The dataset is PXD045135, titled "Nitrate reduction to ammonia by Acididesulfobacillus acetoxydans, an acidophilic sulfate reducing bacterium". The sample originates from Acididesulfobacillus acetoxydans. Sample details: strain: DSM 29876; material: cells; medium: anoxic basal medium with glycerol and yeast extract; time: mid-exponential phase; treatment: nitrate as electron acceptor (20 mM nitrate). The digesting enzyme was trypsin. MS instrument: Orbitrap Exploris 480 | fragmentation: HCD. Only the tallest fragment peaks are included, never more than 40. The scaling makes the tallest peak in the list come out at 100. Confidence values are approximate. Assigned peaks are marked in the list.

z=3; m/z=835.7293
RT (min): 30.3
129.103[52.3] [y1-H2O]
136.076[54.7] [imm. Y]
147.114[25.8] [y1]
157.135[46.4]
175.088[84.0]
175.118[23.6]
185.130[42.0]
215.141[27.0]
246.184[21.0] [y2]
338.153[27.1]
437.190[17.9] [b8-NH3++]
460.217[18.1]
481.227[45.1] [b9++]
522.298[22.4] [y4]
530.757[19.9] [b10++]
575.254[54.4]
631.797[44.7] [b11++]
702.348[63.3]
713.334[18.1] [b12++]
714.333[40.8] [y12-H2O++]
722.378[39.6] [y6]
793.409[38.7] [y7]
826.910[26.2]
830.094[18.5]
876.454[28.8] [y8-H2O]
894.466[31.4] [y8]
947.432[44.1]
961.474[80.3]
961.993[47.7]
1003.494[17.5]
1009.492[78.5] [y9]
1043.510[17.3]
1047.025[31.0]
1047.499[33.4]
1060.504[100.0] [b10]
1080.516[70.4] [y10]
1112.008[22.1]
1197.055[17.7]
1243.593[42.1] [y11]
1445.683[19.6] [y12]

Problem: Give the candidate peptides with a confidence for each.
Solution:
- IPENPHDSAVW(+15.99)YADTAAEFEVK (0.90)

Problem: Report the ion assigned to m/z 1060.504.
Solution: The signal at m/z 1060.504 is annotated b10: the first 10 residues (IPENPHDSAV), charge 1+.

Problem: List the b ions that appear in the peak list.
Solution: b9, b10, b11 and b12.

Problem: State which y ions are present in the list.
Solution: y1, y2, y4, y6, y7, y8, y9, y10, y11 and y12.

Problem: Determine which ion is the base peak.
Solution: That peak, m/z 1060.504, is b10: the first 10 residues (IPENPHDSAV), charge 1+.